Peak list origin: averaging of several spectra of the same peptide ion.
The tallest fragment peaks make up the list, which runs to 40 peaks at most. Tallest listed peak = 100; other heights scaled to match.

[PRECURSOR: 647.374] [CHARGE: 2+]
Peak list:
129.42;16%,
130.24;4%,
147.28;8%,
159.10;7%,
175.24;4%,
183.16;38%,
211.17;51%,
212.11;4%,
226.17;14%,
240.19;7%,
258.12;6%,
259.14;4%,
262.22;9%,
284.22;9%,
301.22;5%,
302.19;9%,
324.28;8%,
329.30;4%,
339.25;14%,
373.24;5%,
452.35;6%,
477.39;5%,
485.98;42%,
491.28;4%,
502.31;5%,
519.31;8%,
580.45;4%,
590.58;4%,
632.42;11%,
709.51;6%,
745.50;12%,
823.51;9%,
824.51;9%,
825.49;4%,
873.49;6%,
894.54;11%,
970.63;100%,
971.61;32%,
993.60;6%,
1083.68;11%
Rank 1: LPIPQIIQEDK
Certainty: 0.99
PTMs: none
Calculated mass: 1292.7340 Da
Share of listed intensity explained: 65%
Order taken from the database: L1-P2, Q8-E9
Peak annotations:
y1	147.28
a2	183.16
b2	211.17
y2	262.22
b3	324.28
y8^2	485.98
y4-NH3	502.31
y4	519.31
y5	632.42
y6	745.50
y7	873.49
y8	970.63
y8+i	971.61
y9	1083.68

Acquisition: Source species: Zea mays. Dissociation method: HCD. Fragments were measured at unit resolution, so match them within 0.5 m/z.